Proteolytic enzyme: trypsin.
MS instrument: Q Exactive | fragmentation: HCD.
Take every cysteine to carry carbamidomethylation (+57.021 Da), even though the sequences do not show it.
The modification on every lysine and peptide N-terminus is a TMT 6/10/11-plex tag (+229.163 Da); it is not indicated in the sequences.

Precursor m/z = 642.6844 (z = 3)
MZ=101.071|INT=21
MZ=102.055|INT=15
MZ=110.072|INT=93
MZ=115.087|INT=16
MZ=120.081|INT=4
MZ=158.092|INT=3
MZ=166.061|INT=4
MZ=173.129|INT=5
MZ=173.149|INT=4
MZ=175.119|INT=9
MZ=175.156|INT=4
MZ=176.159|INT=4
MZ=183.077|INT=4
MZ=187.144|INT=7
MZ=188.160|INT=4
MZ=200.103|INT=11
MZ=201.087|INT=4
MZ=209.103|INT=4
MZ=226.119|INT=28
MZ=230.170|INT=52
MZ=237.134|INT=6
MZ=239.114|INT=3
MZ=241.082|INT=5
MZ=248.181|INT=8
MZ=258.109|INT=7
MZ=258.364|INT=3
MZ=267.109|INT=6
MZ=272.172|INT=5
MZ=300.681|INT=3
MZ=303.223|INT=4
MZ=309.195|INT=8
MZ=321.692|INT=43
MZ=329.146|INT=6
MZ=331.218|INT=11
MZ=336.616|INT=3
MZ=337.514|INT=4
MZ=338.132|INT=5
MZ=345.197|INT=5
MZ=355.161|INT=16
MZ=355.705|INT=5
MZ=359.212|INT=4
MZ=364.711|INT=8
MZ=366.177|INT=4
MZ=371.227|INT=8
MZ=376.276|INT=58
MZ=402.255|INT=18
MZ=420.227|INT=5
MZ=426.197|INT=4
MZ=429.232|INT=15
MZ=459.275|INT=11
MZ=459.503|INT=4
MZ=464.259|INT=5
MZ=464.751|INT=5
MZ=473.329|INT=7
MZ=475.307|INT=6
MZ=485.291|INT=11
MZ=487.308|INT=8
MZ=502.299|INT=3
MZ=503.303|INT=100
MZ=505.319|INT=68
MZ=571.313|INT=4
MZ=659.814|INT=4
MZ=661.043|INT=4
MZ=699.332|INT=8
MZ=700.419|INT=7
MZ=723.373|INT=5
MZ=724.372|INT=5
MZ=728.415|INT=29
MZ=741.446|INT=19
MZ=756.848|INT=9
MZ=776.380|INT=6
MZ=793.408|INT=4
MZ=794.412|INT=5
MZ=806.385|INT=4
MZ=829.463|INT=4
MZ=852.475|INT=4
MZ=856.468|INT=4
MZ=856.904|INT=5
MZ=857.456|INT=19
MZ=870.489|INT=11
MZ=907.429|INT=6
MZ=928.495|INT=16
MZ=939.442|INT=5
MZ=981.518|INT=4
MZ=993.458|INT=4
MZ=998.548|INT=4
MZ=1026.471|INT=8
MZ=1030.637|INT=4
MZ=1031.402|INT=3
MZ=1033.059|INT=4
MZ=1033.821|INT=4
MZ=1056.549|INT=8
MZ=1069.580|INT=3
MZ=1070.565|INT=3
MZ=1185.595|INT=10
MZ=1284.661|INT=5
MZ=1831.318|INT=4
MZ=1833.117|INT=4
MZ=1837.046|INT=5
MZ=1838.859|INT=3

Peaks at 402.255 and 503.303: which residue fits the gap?
Measured gap 101.048 versus residue mass 101.048: a match to threonine (T).

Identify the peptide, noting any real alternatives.
TATPQQ(deam)AQEVHEK 99%

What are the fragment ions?
y1: 376.28
y2: 505.32
y3^2: 321.69
y4: 741.45
y4^2: 371.23
y5: 870.49
y6: 998.55
y7: 1069.58
b1: 331.22
b2: 402.26
b3: 503.30
b5: 728.42
b6: 857.46
b7: 928.50
b8: 1056.55
b9: 1185.60
b10: 1284.66
y2-H2O: 487.31
y5-H2O: 852.48
y6-NH3: 981.52
b3-H2O: 485.29
a1: 303.22
a3: 475.31
a5: 700.42
a6: 829.46
int. AQ: 200.10
int. Q(deam)A: 201.09
int. PQ: 226.12
int. VH: 237.13
int. HE-CO: 239.11
int. QQ(deam): 258.11
int. HE: 267.11
int. QQ(deam)A: 329.15
int. PQQ(deam): 355.16
int. EVH: 366.18
int. PQQ(deam)A: 426.20
Q immonium: 101.07
E immonium: 102.06
H immonium: 110.07
whole tag: 230.17

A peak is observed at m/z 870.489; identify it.
mz=870.489; ion=y5; description=the last 5 residues (EVHEK), charge 1+